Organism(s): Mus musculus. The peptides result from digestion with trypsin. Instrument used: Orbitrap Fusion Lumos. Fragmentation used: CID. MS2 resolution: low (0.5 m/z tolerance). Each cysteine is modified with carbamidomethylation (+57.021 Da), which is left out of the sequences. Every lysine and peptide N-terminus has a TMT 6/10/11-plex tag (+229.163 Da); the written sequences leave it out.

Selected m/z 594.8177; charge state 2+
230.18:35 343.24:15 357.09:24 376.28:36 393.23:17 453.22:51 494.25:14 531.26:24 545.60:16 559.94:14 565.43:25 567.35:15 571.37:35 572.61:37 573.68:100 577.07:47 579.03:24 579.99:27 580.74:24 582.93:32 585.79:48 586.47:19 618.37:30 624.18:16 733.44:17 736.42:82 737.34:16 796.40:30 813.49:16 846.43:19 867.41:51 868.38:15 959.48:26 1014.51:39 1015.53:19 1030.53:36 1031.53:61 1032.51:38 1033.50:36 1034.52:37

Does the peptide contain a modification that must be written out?
The answer is no.

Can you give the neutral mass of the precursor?
1187.621 Da, calculated as (m/z − 1.00728) × 2.

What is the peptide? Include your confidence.
YTLEMFR
Reliability: 95%

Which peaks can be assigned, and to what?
{"b1": 393.23, "y3": 453.22, "b2": 494.25, "p-H2O 2+": 585.79, "b4": 736.42, "b4 isotope": 737.34, "y6": 796.40, "b5": 867.41, "b5 isotope": 868.38, "b6": 1014.51, "b6 isotope": 1015.53}

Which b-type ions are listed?
b1, b2, b4, b5 and b6.

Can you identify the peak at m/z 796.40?
The peak at m/z 796.40 is assigned to y6, which represents the last 6 residues (TLEMFR), charge 1+.